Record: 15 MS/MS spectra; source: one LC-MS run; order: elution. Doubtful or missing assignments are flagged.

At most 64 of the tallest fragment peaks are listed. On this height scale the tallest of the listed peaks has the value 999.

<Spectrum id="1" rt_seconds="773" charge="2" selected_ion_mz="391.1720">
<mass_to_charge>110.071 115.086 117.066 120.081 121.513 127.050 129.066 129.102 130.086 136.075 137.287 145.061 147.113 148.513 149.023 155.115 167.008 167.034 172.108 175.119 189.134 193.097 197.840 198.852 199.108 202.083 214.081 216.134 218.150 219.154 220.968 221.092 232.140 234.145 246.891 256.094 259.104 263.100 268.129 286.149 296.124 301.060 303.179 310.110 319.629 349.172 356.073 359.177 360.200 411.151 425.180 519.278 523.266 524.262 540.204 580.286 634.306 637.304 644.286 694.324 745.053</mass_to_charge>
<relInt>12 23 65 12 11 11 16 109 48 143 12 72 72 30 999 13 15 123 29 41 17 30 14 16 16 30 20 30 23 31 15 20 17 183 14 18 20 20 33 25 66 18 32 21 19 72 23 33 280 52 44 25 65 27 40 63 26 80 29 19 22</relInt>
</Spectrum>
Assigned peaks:
  129.102 y1-H2O+
  130.086 y1-NH3+
  147.113 y1+
  216.134 y2-H2O+
  234.145 y2+
  256.094 b3-CH4SO+
  349.172 y3+
  359.177 p-CH4SO++
  519.278 y5+
  634.306 y6+
Proposed peptide: M[Oxidation]DGIDSK 90%
Bonds covered: 5 of 6
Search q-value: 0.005
Precursor neutral mass: 780.329 Da
Residues the ladder does not order: G3-I4

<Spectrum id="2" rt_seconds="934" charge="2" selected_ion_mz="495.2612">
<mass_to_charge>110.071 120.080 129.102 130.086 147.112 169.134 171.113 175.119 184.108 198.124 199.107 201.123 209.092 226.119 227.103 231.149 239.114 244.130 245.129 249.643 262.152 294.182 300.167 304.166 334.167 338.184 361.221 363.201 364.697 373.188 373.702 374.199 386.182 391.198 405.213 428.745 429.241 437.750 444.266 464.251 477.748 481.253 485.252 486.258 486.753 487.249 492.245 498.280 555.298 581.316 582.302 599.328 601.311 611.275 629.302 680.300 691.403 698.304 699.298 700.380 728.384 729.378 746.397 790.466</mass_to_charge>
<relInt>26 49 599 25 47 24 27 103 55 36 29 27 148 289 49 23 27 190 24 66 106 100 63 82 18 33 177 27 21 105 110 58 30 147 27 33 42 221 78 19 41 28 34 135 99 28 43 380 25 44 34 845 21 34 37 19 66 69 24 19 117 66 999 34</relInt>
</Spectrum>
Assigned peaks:
  110.071 imm(H)
  120.080 imm(F)
  175.119 y1+
  226.119 b2-H2O+
  227.103 b2-NH3+
  239.114 internal TH
  244.130 b2+
  245.129 y2-NH3+
  249.643 y4++
  262.152 y2+
  300.167 y5++
  338.184 internal THV
  361.221 y3+
  363.201 a3+
  373.188 b3-H2O+
  373.702 y6++
  386.182 internal FTH
  391.198 b3+
  428.745 y7-H2O++
  429.241 y7-NH3++
  437.750 y7++
  464.251 a4+
  481.253 y4-NH3+
  485.252 internal FTHV
  486.258 p-H2O++
  486.753 p-NH3++
  492.245 b4+
  498.280 y4+
  581.316 y5-H2O+
  582.302 y5-NH3+
  599.328 y5+
  601.311 a5+
  629.302 b5+
  746.397 y6+
Proposed peptide: DKFTHVSR 99%
Bonds covered: 7 of 7
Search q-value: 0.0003
Precursor neutral mass: 988.508 Da
Residues the ladder does not order: none

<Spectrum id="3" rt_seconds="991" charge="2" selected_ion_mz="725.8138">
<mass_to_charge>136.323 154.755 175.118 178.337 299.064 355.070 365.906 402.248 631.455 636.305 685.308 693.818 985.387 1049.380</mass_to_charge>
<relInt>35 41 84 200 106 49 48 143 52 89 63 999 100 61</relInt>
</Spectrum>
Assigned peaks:
  175.118 y1+
  402.248 y3+
  693.818 p-CH4SO++
  985.387 b8-CH4SO+
  1049.380 b8+
Proposed peptide: DREEEM[Oxidation]QDLNR 60%
Precursor neutral mass: 1449.613 Da

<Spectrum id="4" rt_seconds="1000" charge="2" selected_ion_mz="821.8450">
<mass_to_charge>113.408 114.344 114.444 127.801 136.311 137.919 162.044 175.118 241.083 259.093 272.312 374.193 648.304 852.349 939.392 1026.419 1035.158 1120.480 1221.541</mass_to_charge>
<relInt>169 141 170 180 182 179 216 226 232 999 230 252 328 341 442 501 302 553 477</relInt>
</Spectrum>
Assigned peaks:
  175.118 y1+
  241.083 b2-H2O+
  259.093 b2+
  648.304 y6+
  852.349 y8+
  939.392 y9+
  1026.419 y10+
  1221.541 y13-CH4SO+
Proposed peptide: EEVTGTSSGM[Oxidation]GGETER 90%
Bonds covered: 6 of 15
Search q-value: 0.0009
Precursor neutral mass: 1641.675 Da
Residues the ladder does not order: V3-T6, G9-M10, G11-E15

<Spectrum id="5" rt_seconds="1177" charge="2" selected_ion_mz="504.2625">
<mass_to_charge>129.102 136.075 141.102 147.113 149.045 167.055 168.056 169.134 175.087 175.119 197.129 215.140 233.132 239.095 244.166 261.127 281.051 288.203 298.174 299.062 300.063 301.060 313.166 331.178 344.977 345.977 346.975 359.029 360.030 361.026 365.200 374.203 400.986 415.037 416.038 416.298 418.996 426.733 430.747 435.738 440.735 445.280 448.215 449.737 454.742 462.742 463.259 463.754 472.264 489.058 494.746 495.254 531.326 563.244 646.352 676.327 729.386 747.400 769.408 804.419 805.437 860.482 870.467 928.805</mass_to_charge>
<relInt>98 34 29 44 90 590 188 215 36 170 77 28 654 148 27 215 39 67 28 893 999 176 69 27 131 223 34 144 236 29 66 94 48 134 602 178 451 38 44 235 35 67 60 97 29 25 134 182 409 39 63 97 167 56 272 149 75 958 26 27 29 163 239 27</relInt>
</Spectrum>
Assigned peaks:
  175.119 y1+
  197.129 b2-CH4SO+
  233.132 a2+
  261.127 b2+
  288.203 y2+
  298.174 b3-CH4SO+
  365.200 y6-H2O++
  374.203 y6++
  416.298 y3+
  430.747 y7++
  472.264 p-CH4SO++
  495.254 p-H2O++
  531.326 y4+
  646.352 y5+
  729.386 y6-H2O+
  747.400 y6+
  769.408 b7-CH4SO+
  860.482 y7+
Proposed peptide: M[Oxidation]LTDDKLR 99%
Bonds covered: 7 of 7
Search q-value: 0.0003
Precursor neutral mass: 1006.510 Da
Residues the ladder does not order: none

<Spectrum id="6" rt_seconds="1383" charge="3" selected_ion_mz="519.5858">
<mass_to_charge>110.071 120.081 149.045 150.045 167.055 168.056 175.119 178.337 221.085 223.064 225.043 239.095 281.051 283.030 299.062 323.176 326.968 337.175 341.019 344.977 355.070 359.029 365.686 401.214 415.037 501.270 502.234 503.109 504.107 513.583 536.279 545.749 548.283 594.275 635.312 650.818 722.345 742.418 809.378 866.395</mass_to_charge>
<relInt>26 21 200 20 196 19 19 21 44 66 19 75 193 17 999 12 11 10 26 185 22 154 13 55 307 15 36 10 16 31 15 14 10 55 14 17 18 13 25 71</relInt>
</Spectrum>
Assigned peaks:
  110.071 imm(H)
  120.081 imm(F)
  175.119 y1+
  337.175 b6-H2O++
  365.686 b7-H2O++
  401.214 y3+
  502.234 y9++
  513.583 p-H2O+++
  536.279 b5-H2O+
  545.749 y10++
  548.283 y4+
  594.275 y11++
  635.312 y5+
  650.818 y12++
  722.345 y6+
  809.378 y7+
  866.395 y8+
Proposed peptide: QQLPSHGSSSFPER 90%
Bonds covered: 11 of 13
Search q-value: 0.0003
Precursor neutral mass: 1555.736 Da
Residues the ladder does not order: P12-E13

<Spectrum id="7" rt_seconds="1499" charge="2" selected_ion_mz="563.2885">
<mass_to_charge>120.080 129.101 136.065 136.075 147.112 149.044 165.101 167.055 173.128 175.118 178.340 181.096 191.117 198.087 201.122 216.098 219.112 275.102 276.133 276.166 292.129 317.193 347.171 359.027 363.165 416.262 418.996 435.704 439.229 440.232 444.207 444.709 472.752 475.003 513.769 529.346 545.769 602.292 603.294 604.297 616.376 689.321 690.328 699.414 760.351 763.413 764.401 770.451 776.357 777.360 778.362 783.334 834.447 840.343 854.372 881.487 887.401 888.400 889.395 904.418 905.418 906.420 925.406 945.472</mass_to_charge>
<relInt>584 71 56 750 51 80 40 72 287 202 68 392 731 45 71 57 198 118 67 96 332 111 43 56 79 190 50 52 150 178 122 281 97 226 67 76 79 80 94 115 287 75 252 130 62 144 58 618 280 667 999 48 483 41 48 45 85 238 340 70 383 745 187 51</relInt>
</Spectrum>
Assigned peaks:
  136.075 imm(Y)
  175.118 y1+
  275.102 b2-NH3+
  292.129 b2+
  317.193 y3+
  363.165 b3+
  416.262 y4+
  472.752 y9-H2O++
  529.346 y5+
  616.376 y6+
  699.414 y7-CH4SO+
  763.413 y7+
  770.451 y8-CH4SO+
  834.447 y8+
  945.472 y9-NH3+
Proposed peptide: YQAM[Oxidation]SIVAAR 99%
Bonds covered: 7 of 9
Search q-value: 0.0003
Precursor neutral mass: 1124.562 Da
Residues the ladder does not order: Y1-Q2
Probable co-eluting peptide: AFQSSYYTR (2+, m/z 561.76): b2+ 219.112, y2+ 276.166, b3+ 347.171, y3+ 439.229, y4+ 602.292, y5+ 689.321, y6+ 776.357, y7+ 904.418

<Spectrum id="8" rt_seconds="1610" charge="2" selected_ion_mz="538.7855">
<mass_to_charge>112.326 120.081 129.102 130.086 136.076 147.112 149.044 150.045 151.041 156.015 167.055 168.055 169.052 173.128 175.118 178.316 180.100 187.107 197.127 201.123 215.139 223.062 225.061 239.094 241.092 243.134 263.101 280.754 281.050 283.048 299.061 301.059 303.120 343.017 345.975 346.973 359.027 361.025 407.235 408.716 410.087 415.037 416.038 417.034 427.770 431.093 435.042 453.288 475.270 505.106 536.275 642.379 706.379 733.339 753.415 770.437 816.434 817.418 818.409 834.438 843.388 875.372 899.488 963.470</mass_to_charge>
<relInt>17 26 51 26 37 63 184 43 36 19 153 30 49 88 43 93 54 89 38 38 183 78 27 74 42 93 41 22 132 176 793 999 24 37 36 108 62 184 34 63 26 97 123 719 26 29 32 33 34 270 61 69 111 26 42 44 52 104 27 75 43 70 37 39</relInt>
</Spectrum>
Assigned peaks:
  129.102 y1-H2O+
  130.086 y1-NH3+
  147.112 y1+
  215.139 a2+
  243.134 b2+
  407.235 y3+
  408.716 y7-H2O++
  536.275 y4+
  642.379 y6-CH4SO+
  706.379 y6+
  770.437 y7-CH4SO+
  816.434 y7-H2O+
  817.418 y7-NH3+
  834.438 y7+
  899.488 y8-CH4SO+
Proposed peptide: LEQGIEM[Oxidation]LK 90%
Bonds covered: 5 of 8
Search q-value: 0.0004
Precursor neutral mass: 1075.556 Da
Residues the ladder does not order: L1-E2, G4-I5, M7-L8

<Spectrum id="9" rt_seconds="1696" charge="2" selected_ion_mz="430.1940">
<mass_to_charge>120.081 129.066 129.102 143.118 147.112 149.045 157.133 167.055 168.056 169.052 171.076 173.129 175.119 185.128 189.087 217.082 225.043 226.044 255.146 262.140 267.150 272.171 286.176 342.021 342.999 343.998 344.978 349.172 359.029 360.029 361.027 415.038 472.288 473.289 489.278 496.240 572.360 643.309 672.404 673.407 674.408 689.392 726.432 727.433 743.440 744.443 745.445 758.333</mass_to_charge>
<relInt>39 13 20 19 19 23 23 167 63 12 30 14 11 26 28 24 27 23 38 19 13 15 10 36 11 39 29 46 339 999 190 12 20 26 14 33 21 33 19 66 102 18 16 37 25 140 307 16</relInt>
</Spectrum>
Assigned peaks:
  120.081 imm(F)
  129.102 y1-H2O+
  147.112 y1+
  189.087 a2+
  217.082 b2+
  262.140 y2+
  349.172 y3+
  496.240 y4+
  643.309 y5+
  758.333 y6+
Proposed peptide: TDFFSDK 90%
Bonds covered: 6 of 6
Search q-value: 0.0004
Precursor neutral mass: 858.373 Da
Residues the ladder does not order: none

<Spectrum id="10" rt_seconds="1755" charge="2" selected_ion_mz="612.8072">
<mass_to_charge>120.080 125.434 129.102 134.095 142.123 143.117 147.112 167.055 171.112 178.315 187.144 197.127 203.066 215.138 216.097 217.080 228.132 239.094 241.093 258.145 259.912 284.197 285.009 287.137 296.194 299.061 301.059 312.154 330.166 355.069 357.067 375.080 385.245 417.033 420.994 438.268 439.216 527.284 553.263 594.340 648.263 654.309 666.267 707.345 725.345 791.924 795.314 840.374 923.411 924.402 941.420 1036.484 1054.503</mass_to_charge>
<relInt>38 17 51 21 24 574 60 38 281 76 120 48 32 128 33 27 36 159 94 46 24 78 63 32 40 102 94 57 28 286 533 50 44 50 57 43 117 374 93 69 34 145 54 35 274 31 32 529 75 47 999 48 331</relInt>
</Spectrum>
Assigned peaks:
  129.102 y1-H2O+
  143.117 a2+
  147.112 y1+
  171.112 b2+
  187.144 internal IT-CO
  197.127 internal IT-H2O
  215.138 internal IT
  216.097 internal TN
  217.080 internal TD
  258.145 y2-H2O+
  284.197 b3+
  287.137 internal ATN
  312.154 internal ITD-H2O
  330.166 internal ITD
  385.245 b4+
  439.216 y3+
  553.263 y4+
  654.309 y5+
  725.345 y6+
  840.374 y7+
  923.411 y8-H2O+
  924.402 y8-NH3+
  941.420 y8+
  1036.484 y9-H2O+
  1054.503 y9+
Proposed peptide: GIITDATNYEK 99%
Bonds covered: 8 of 10
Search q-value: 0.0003
Precursor neutral mass: 1223.600 Da
Residues the ladder does not order: G1-I2, Y9-E10

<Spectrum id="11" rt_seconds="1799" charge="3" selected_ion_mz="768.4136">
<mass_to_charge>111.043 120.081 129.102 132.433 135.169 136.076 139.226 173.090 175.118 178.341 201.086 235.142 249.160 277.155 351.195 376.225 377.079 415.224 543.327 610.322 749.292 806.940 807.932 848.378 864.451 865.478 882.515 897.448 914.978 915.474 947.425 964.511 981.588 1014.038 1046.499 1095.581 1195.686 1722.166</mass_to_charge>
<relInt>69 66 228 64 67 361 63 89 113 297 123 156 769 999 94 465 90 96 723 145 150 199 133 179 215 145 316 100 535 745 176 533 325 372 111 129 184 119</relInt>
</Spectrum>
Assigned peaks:
  136.076 imm(Y)
  175.118 y1+
  249.160 a2+
  277.155 b2+
  376.225 b3+
  543.327 y5+
  806.940 y15++
  864.451 y16++
  882.515 y8+
  914.978 y17++
  915.474 y17++ 13C
  964.511 y18++
  981.588 y9+
  1014.038 y19++
  1095.581 y20++
  1195.686 y11+
Proposed peptide: IYVVTDSSDKDVVNPKPGTLR 99%
Bonds covered: 11 of 20
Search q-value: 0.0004
Precursor neutral mass: 2302.219 Da
Residues the ladder does not order: S7-K10, D11-V12, N14-K16, P17-L20

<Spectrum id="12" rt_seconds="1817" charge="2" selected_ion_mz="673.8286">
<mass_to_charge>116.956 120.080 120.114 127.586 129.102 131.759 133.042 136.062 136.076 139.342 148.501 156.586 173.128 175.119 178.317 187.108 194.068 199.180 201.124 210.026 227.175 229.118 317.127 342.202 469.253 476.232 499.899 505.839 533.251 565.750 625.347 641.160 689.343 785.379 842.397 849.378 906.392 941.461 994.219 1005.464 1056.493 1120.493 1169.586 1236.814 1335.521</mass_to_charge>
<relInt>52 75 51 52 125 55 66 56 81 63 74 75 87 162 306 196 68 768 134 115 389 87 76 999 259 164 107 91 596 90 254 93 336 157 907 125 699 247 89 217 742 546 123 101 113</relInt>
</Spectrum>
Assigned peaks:
  133.042 imm(C(cam))
  175.119 y1+
  199.180 a2+
  201.124 internal LD-CO
  227.175 b2+
  229.118 internal LD
  317.127 internal VGC[Carbamidomethyl]
  342.202 b3+
  469.253 y5-CH4SO+
  476.232 y4+
  533.251 y5+
  625.347 y7-CH4SO+
  689.343 y7+
  785.379 y8-CH4SO+
  842.397 y9-CH4SO+
  849.378 y8+
  906.392 y9+
  941.461 y10-CH4SO+
  1005.464 y10+
  1056.493 y11-CH4SO+
  1120.493 y11+
Proposed peptide: ILDVGC[Carbamidomethyl]GVGGPM[Oxidation]R 99%
Bonds covered: 8 of 12
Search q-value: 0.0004
Precursor neutral mass: 1345.643 Da
Residues the ladder does not order: G7-V8, G10-M12

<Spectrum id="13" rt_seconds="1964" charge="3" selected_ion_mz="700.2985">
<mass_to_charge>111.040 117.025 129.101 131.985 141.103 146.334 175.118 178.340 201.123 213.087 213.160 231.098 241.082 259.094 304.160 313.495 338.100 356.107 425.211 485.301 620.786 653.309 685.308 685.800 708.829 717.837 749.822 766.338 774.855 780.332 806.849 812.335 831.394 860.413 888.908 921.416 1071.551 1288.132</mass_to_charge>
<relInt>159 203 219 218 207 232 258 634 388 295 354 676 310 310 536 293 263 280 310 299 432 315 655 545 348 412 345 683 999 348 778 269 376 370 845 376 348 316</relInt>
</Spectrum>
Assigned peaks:
  175.118 y1+
  231.098 a2+
  241.082 b2-H2O+
  259.094 b2+
  304.160 y2+
  356.107 b3-H2O+
  425.211 y6++
  620.786 y9++
  653.309 y10-CH4SO++
  685.308 y10++
  749.822 y11++
  806.849 y12++
Proposed peptide: EEDLNEEEFDRIM[Oxidation]EER 99%
Bonds covered: 8 of 15
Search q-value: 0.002
Precursor neutral mass: 2097.874 Da
Residues the ladder does not order: D3-L4, E8-D10, R11-E14

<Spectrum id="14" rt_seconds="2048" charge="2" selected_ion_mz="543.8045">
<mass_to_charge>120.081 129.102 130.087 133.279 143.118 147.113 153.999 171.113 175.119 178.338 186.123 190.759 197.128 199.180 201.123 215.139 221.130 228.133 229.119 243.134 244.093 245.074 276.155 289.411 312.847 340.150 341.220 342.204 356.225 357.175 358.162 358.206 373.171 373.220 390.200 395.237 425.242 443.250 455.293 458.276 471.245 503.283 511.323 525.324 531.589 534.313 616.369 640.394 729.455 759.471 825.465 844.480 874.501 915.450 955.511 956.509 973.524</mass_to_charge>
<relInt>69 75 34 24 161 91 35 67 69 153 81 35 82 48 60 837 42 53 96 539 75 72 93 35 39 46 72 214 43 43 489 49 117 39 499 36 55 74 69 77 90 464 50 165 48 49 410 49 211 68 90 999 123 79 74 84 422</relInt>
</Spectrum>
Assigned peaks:
  129.102 y1-H2O+
  130.087 y1-NH3+
  147.113 y1+
  201.123 internal DL-CO
  215.139 a2+
  228.133 internal IN
  229.119 internal DL
  243.134 b2+
  244.093 internal NE
  276.155 y2+
  340.150 b3-H2O+
  341.220 internal LIN
  342.204 internal DLL
  356.225 y6-H2O++
  357.175 internal INE
  358.162 b3+
  373.171 y3-NH3+
  390.200 y3+
  443.250 a4+
  471.245 b4+
  503.283 y4+
  616.369 y5+
  729.455 y6+
  844.480 y7+
  955.511 y8-H2O+
  956.509 y8-H2O+ 13C
  973.524 y8+
Proposed peptide: LEDLLINEK 99%
Bonds covered: 8 of 8
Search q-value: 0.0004
Precursor neutral mass: 1085.594 Da
Residues the ladder does not order: none

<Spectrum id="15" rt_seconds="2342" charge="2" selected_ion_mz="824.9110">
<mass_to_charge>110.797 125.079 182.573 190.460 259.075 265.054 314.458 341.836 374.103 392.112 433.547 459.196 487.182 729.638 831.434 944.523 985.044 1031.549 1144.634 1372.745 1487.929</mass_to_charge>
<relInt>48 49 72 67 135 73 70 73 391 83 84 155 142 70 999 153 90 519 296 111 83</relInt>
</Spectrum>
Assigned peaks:
  259.075 b2-H2O+
  374.103 b3-H2O+
  392.112 b3+
  487.182 b4-H2O+
  831.434 y8+
  944.523 y9+
  1031.549 y10+
  1144.634 y11+
  1372.745 y13+
Proposed peptide: EM[Oxidation]DLLSIPSNTGSLR 90%
Bonds covered: 6 of 14
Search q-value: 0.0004
Precursor neutral mass: 1647.807 Da
Residues the ladder does not order: E1-M2, P8-R15

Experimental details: The sample is from Arabidopsis thaliana. The study searched for regulators of the meiotic recombinase DMC1 stability in Arabidopsis by anti-FLAG immunoprecipitation-mass spectrometry of DMC1-FLAG transgenic plants, with empty-vector (FLAG) plants used to remove background interactors. Candidate interactors were analysed for GO enrichment and DMC1 ubiquitination sites were mapped. Anti-FLAG immunoprecipitation; reduction with DTT, acrylamide alkylation, FASP trypsin digestion; nanoLC (EASY-nLC 1200, C18) coupled to Orbitrap Fusion Lumos, HCD data-dependent MS/MS; Proteome Discoverer/Mascot search with lysine ubiquitination. Sample conditions: treatment: anti-FLAG immunoprecipitation. Proteolytic enzyme: trypsin. Recorded with HCD fragmentation (instrument: Orbitrap Fusion Lumos).